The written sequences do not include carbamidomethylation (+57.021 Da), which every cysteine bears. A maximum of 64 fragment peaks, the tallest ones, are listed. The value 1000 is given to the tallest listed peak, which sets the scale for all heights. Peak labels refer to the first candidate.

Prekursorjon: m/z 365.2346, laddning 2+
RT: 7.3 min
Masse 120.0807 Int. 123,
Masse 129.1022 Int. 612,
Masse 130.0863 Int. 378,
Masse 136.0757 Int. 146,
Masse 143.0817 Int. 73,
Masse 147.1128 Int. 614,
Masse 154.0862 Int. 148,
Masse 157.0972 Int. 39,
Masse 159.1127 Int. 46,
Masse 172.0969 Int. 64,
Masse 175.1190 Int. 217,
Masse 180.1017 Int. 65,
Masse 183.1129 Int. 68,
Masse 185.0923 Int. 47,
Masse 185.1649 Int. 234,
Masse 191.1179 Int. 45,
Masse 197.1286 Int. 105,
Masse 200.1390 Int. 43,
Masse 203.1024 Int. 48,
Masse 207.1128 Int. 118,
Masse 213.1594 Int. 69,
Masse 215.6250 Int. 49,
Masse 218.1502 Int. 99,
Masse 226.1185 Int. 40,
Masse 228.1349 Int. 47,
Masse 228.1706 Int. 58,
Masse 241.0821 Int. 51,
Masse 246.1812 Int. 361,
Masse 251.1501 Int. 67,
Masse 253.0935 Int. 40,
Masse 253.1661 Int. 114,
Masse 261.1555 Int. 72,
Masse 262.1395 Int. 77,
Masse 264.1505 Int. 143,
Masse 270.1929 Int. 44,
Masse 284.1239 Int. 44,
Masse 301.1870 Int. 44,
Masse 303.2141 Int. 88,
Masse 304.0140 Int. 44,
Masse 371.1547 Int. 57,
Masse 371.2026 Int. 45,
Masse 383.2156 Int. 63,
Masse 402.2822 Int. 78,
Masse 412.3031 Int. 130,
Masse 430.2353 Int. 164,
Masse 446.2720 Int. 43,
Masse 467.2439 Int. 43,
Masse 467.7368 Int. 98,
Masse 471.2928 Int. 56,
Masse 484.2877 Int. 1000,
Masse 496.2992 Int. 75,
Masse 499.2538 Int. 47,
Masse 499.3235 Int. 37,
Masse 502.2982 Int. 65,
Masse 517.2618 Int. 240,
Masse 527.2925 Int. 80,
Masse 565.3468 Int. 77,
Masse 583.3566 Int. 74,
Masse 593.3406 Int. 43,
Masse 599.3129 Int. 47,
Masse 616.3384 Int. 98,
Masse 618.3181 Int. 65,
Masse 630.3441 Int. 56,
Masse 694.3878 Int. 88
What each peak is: 147.1128 -> y1, 246.1812 -> y2, 200.1390 -> b2, 484.2877 -> b5, 583.3566 -> b6, 129.1022 -> y1-18, 130.0863 -> y1-17, 228.1706 -> y2-18, 183.1129 -> b2-17, 565.3468 -> b6-18
Assignment: AKNAVVK (confidence 50%); else KAGLNVK (confidence 10%)
The evidence is split between these peptides.

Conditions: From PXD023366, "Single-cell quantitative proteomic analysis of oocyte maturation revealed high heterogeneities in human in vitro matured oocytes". Sample organism: Homo sapiens. Cleaved with trypsin. Mass spectrometer: Q Exactive HF. Fragmentation method: HCD.